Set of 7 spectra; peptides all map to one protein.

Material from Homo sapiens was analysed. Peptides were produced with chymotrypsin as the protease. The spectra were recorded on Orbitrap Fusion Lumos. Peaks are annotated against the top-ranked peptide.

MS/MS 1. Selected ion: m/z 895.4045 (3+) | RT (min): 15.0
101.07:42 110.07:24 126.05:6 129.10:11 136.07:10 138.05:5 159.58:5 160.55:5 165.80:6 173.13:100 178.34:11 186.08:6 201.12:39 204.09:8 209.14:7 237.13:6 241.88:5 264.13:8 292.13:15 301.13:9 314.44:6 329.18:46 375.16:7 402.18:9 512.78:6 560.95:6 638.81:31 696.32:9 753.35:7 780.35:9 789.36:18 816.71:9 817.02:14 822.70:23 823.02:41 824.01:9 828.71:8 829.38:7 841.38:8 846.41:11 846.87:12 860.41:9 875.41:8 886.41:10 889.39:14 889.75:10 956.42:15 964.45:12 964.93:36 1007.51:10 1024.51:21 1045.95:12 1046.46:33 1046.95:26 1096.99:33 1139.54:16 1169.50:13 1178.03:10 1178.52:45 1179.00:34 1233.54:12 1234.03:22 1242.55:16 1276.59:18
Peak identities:
101.07	immonium Q
110.07	immonium H
136.07	immonium Y
173.13	a2
201.12	b2
209.14	int. HV-CO
237.13	int. HV
329.18	b3
402.18	int. TYH
638.81	y10^2
696.32	y11^2
780.35	y13-H2O^2
789.36	y13^2
828.71	y20^3
846.87	y14^2
875.41	b7-H2O
889.39	precursor-H2O^3
956.42	y16-NH3^2
964.93	y16^2
1007.51	y8-NH3
1024.51	y8
1046.46	y17^2
1096.99	y18^2
1139.54	y9
1169.50	y19-H2O^2
1178.52	y19^2
1233.54	y20-H2O^2
1234.03	y20-NH3^2
1242.55	y20^2
1276.59	y10
Peptide call: SIQYTYHVDAN(+0.98)DHDQSRKSQQY (95%)

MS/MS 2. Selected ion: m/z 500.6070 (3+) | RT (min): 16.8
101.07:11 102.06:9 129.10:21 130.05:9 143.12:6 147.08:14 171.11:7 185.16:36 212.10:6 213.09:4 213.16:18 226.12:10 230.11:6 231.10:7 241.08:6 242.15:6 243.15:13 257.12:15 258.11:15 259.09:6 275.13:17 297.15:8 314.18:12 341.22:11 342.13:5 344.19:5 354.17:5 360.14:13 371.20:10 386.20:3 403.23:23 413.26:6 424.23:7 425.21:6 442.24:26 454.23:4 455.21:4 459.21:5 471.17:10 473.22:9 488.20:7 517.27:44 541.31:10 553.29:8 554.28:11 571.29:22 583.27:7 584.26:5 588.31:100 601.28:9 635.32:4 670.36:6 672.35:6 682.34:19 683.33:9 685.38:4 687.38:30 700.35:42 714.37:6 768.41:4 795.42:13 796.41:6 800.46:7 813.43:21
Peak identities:
101.07	immonium Q
102.06	immonium E
130.05	y1-NH3
143.12	int. VA-CO
147.08	y1
171.11	int. VA
185.16	a2
212.10	int. QT-H2O
213.09	int. TE-H2O
213.16	b2
230.11	int. QT
231.10	int. TE
241.08	int. EE-H2O
242.15	int. LQ
243.15	int. NK
257.12	y2-H2O
258.11	y2-NH3
259.09	int. EE
275.13	y2
314.18	int. ANK
341.22	b3
342.13	int. TEE-H2O
344.19	y6^2
360.14	int. TEE
371.20	int. NKQ
386.20	y3-NH3
403.23	y3
442.24	int. ANKQ
473.22	int. TEEL
488.20	int. QTEE
517.27	y4
553.29	b5-H2O
554.28	b5-NH3
571.29	y5-NH3
588.31	y5
635.32	y11-H2O^2
672.35	a6
682.34	b6-H2O
683.33	b6-NH3
687.38	y6
700.35	b6
795.42	b7-H2O
796.41	b7-NH3
800.46	y7
813.43	b7
Peptide call: VLQTEELVANKQQ (99%)

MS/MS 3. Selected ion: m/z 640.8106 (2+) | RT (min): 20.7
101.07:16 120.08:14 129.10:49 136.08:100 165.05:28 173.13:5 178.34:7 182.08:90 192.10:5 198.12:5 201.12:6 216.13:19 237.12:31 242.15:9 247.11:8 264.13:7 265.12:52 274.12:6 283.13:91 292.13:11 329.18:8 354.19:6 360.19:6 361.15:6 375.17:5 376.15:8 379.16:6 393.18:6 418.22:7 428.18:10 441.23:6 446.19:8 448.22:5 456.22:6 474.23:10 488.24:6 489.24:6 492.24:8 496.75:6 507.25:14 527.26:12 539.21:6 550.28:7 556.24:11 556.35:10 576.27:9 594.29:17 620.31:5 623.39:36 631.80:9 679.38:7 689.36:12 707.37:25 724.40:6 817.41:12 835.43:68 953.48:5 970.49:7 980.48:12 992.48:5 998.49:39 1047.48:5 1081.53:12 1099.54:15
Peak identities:
101.07	immonium Q
120.08	immonium F
136.08	immonium Y
173.13	int. SI-CO
182.08	y1
198.12	b2-H2O
201.12	int. SI
216.13	b2
242.15	int. IQ
264.13	int. QY-CO
265.12	y2-H2O
283.13	y2
292.13	int. QY
329.18	int. SIQ
354.19	b7^2
360.19	b4
375.17	int. QYT-H2O
379.16	int. GSFS
393.18	int. QYT
418.22	b8^2
428.18	y3-H2O
489.24	b5-H2O
507.25	b5
550.28	b10^2
556.24	y4-H2O
576.27	b6-H2O
594.29	b6
631.80	precursor-H2O^2
679.38	a7
689.36	b7-H2O
707.37	b7
817.41	b8-H2O
835.43	b8
970.49	a9
980.48	b9-H2O
998.49	b9
1047.48	y9-H2O
1081.53	b10-H2O
1099.54	b10
Peptide call: SKGSFSIQYTY (99%)

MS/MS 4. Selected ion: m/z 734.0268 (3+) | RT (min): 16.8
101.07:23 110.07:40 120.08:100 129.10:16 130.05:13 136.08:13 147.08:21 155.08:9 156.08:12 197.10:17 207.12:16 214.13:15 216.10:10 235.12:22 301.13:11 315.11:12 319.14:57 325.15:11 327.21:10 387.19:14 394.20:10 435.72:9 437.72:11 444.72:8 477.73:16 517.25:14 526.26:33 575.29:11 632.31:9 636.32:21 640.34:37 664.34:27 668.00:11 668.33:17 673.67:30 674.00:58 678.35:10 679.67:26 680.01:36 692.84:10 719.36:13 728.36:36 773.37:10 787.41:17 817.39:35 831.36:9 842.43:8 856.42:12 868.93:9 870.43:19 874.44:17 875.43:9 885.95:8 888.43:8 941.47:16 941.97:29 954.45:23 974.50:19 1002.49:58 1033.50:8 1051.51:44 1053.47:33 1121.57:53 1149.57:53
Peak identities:
101.07	immonium Q
110.07	immonium H
120.08	immonium F
136.08	immonium Y
197.10	b2-NH3
207.12	int. PH-CO
214.13	b2
216.10	int. SQ
235.12	int. PH
301.13	y2-H2O
319.14	y2
327.21	b3
394.20	b7^2
437.72	b8^2
477.73	y8^2
526.26	y9^2
575.29	b10^2
632.31	y5
640.34	b6
728.36	precursor-NH3^3
787.41	b7
817.39	y7
856.42	b8-H2O
868.93	b16-NH3^2
874.44	b8
941.47	b17^2
941.97	b17^2 iso1
954.45	y8
974.50	a9
1002.49	b9
1051.51	y9
1121.57	a10
1149.57	b10
Peptide call: GRLPSEFSQFPHGQKGQHY (99%)

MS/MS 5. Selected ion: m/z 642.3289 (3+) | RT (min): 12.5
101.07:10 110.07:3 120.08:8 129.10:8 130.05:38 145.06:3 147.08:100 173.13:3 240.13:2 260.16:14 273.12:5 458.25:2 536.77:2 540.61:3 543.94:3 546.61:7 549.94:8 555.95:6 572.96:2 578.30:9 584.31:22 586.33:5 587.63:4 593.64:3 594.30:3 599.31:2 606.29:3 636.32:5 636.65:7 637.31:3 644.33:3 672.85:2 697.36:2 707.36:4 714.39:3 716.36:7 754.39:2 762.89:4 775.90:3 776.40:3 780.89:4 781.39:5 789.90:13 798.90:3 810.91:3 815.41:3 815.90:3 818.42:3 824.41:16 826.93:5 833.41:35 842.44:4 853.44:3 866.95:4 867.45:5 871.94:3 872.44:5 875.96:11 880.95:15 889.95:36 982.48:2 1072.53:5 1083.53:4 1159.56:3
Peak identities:
101.07	immonium Q
120.08	immonium F
130.05	y1-NH3
145.06	b2
147.08	y1
260.16	y2
273.12	b3
536.77	b10^2
586.33	b6
606.29	y11^2
636.32	precursor-H2O^3
636.65	precursor-NH3^3
644.33	b12^2
672.85	b13^2
697.36	b7-NH3
707.36	b14-H2O^2
714.39	b7
716.36	b14^2
762.89	y14^2
780.89	b15-H2O^2
781.39	b15-NH3^2
789.90	b15^2
818.42	y15-NH3^2
824.41	b16-H2O^2
826.93	y15^2
833.41	b16^2
842.44	b8
853.44	y8
880.95	b17-H2O^2
889.95	b17^2
982.48	y9
1072.53	b10
1083.53	y10
1159.56	b11
Peptide call: SGQKGKQQTESKGSFSIQ (99%)

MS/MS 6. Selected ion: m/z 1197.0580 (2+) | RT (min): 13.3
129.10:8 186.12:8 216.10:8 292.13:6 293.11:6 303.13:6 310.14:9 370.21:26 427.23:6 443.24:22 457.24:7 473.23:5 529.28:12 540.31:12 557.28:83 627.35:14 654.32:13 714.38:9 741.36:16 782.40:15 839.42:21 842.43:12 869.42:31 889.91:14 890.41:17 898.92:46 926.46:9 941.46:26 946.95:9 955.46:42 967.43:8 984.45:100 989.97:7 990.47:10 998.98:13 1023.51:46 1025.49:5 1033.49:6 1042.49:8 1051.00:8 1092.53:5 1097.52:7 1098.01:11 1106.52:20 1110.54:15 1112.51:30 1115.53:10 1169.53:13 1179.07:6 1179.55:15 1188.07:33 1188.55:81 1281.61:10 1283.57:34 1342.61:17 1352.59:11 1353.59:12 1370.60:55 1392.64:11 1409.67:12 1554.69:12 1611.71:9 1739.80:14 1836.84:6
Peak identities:
186.12	int. GK
216.10	int. SQ
292.13	y2-H2O
293.11	y2-NH3
303.13	int. SSQ
310.14	y2
370.21	int. PSGK
427.23	int. PSGKG
443.24	b4
529.28	a5
540.31	int. PSGKGI
557.28	b5
741.36	b7
782.40	y7
839.42	y8
869.42	b8
889.91	b18-H2O^2
890.41	b18-NH3^2
898.92	b18^2
926.46	y9
946.95	b19-NH3^2
955.46	b19^2
967.43	b9-NH3
984.45	b9
989.97	b20-H2O^2
990.47	b20-NH3^2
998.98	b20^2
1023.51	y10
1033.49	b21-H2O^2
1042.49	b21^2
1092.53	y11-H2O
1097.52	b22-H2O^2
1098.01	b22-NH3^2
1106.52	b22^2
1110.54	y11
1112.51	b10
1169.53	b11
1188.55	precursor-NH3^2
1281.61	y13
1283.57	b12
1342.61	a13
1352.59	b13-H2O
1353.59	b13-H2O iso1
1370.60	b13
1392.64	y14-NH3
1409.67	y14
1554.69	b15
1611.71	b16
1739.80	b17
1836.84	y18
Peptide call: RGTQNPSQDQGNSPSGKGISSQY (99%)

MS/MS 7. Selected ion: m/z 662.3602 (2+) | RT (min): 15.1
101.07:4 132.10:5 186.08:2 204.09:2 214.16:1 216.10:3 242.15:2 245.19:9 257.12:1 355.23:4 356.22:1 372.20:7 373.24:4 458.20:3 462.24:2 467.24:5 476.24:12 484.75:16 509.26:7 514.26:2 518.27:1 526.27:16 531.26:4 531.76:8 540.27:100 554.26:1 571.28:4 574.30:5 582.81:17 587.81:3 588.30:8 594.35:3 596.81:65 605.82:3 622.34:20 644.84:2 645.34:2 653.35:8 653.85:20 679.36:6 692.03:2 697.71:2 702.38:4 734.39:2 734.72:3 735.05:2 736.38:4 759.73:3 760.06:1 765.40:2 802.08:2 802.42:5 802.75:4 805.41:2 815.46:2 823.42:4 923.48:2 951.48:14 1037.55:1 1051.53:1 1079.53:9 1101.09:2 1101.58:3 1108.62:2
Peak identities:
101.07	immonium Q
132.10	y1
214.16	int. QL-CO
216.10	b2
242.15	int. QL
245.19	y2
257.12	int. QQ
355.23	y3-H2O
356.22	y3-NH3
372.20	b3
373.24	y3
467.24	b9-H2O^2
476.24	b9^2
509.26	b4
531.26	b10-H2O^2
531.76	b10-NH3^2
540.27	b10^2
587.81	b11-H2O^2
588.30	b11-NH3^2
594.35	a5
596.81	b11^2
622.34	b5
653.35	precursor-H2O^2
653.85	precursor-NH3^2
679.36	b6
702.38	y7
736.38	b7
805.41	b8-H2O
815.46	y8
823.42	b8
923.48	a9
951.48	b9
1079.53	b10
1108.62	y10
Peptide call: SQRHLGGSQQLL (99%)

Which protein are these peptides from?
Semenogelin-1 (SEMG1, P04279).

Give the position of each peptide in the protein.
GRLPSEFSQFPHGQKGQHY (30-48), SGQKGKQQTESKGSFSIQ (49-66), SKGSFSIQYTY (59-69), SIQYTYHVDANDHDQSRKSQQY (64-85), SQRHLGGSQQLL (96-107), RGTQNPSQDQGNSPSGKGISSQY (137-159), VLQTEELVANKQQ (195-207).

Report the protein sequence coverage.
They cover 23% of the protein, 104 of its 462 residues.